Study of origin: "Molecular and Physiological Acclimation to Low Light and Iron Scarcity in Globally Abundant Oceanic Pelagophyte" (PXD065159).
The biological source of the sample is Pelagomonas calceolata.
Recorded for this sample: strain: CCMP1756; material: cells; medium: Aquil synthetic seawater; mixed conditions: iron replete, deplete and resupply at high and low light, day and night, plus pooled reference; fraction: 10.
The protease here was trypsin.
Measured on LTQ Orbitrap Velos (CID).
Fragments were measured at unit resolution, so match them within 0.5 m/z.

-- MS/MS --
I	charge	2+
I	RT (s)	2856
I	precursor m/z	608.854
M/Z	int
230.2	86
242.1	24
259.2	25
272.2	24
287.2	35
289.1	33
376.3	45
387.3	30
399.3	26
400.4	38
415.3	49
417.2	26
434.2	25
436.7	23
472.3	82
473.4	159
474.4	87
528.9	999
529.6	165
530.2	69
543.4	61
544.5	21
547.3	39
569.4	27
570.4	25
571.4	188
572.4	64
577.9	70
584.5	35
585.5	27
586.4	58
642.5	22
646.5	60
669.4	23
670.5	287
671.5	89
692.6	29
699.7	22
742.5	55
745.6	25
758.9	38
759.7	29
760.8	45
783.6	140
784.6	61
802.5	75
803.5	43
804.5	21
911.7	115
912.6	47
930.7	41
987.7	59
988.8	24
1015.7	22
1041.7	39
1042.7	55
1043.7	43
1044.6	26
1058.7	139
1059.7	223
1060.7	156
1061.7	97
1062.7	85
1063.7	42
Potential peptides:
1. [TMT6plex]-GQGVVIQMR | high, 99%
Formula: C49[13C]4H94N15[15N]O14S; Monoisotopic mass: 1215.6961 Da; Intensity explained: 34%; Neutral mass: 1215.693 Da
Ion assignments: 670.5 b5, 571.4 b4, 783.6 b6, 911.7 b7, 671.5 b5 isotope, 472.3 b3, 802.5 y7, 572.4 b4 isotope, 784.6 b6 isotope, 543.4 a4, 646.5 y5, 1042.7 b8, 415.3 b2, 1043.7 b8 isotope, 803.5 y7 isotope, 930.7 y8, 547.3 y4, 287.2 b1, 387.3 a2, 417.2 y3-NH3, 434.2 y3, 745.6 y6, 259.2 a1